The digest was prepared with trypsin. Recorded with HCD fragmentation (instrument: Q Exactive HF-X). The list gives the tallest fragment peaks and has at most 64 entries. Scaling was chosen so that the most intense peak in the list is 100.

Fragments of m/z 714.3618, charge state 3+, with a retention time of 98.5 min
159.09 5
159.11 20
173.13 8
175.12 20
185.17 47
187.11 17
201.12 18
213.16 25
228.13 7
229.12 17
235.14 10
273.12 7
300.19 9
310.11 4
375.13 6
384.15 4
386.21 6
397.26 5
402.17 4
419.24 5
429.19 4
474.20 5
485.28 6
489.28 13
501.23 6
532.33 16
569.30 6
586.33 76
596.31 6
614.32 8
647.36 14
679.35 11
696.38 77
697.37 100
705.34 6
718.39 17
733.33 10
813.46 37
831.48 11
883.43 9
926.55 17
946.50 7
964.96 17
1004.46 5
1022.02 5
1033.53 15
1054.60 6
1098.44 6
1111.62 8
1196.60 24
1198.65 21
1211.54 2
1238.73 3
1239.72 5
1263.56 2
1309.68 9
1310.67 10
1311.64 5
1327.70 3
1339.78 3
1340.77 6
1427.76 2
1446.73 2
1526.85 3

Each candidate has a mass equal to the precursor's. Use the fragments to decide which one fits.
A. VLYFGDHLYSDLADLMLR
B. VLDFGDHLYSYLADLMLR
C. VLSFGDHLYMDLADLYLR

Option A.

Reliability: almost certain
Matched peaks: {"y1": 175.12, "y3": 419.24, "y4": 532.33, "y5": 647.36, "y6": 718.39, "y7": 831.48, "y8": 946.50, "y9": 1033.53, "y10": 1196.60, "y11": 1309.68, "y15++": 883.43, "y16++": 964.96, "b2": 213.16, "y7-H2O": 813.46, "a2": 185.17, "internal-GDH": 310.11}
Probably mixed in: SVIVSQWTSMLQVVALHLK, charge 3, m/z 713.74; its peaks: b2 187.11, b3 300.19, y3 397.26, y11 1238.73, y12 1339.78